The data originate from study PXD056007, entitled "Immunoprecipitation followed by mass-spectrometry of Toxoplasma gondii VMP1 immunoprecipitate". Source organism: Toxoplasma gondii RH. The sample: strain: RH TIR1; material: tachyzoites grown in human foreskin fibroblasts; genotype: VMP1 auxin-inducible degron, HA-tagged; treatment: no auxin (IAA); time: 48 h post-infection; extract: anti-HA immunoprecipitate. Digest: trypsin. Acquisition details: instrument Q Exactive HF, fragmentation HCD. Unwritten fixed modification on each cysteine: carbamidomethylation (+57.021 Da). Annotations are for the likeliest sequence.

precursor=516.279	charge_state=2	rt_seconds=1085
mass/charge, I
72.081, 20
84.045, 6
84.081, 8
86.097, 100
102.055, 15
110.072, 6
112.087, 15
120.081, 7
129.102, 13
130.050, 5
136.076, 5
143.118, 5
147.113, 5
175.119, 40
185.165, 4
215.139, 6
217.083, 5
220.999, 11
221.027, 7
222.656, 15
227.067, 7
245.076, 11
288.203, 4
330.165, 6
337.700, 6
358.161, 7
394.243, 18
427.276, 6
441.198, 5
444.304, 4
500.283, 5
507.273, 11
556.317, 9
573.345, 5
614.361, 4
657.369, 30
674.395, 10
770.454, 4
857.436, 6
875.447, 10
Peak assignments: 84.045 immonium E-H2O | 86.097 immonium L/I | 102.055 immonium E | 112.087 immonium R-NH3 | 175.119 y1 | 330.165 b3 | 427.276 y3-NH3 | 441.198 b4-H2O | 444.304 y3 | 507.273 prec-H2O^2+ | 556.317 y4-NH3 | 573.345 y4 | 857.436 b7
Likeliest peptide: SLEEELRR (low) / SLEEEIRR (low)
The sequence fits with Ile and with Leu.